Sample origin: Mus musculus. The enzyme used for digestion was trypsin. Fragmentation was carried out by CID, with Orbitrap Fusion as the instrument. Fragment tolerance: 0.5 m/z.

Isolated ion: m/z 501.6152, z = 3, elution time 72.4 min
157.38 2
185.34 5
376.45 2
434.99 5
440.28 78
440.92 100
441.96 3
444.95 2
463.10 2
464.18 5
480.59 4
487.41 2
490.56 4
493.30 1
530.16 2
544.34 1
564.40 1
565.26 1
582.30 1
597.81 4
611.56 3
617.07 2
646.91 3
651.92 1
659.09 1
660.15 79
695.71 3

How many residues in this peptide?
It has 11 residues.

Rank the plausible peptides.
{"IAPYVAHNFNK[TMT6plex]": 0.99}

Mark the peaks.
{"b2": 185.34, "y10³⁺": 464.18, "y6²⁺": 480.59, "y2": 490.56, "y7²⁺": 530.16, "y8²⁺": 611.56, "y9²⁺": 660.15, "y10²⁺": 695.71}

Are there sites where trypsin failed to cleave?
No, none.

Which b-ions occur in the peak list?
b2.